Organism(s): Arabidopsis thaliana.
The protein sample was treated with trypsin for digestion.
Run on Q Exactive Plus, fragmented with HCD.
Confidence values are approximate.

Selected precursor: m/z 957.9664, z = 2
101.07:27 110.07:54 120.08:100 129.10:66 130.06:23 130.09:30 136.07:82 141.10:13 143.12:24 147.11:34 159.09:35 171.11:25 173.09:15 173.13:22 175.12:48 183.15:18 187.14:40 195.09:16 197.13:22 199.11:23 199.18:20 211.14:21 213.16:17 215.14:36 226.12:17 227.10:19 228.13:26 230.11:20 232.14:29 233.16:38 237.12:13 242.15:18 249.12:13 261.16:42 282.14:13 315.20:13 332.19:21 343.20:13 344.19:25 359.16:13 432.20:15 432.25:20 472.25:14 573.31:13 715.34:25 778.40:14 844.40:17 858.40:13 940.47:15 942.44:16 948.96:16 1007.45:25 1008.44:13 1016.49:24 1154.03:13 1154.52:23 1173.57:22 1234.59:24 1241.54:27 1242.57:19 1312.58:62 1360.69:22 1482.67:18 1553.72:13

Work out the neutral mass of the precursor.
Taking the proton mass 1.00728 off the m/z and then multiplying by 2 gives 1913.918 Da.

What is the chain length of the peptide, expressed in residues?
It has 17 residues.

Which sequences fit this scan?
LFTAGIASFYEGYYANK
Match probability: 0.99

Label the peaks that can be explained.
F immonium = 120.08, y1-H2O = 129.10, y1-NH3 = 130.09, Y immonium = 136.07, y1 = 147.11, int(TAG) = 230.11, a2 = 233.16, int(AGI) = 242.15, b2 = 261.16, y3 = 332.19, int(TAGI) = 343.20, b3-H2O = 344.19, b5-H2O = 472.25, y6 = 715.34, y7 = 844.40, p-H2O^2 = 948.96, y8 = 1007.45, y9 = 1154.52, y10 = 1241.54, y11 = 1312.58, y13 = 1482.67, y14 = 1553.72

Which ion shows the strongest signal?
m/z 120.08 is identified as F immonium, representing the immonium ion of phenylalanine.

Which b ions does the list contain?
b2.

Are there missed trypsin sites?
The peptide contains none.

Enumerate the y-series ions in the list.
y1, y3, y6, y7, y8, y9, y10, y11, y13 and y14.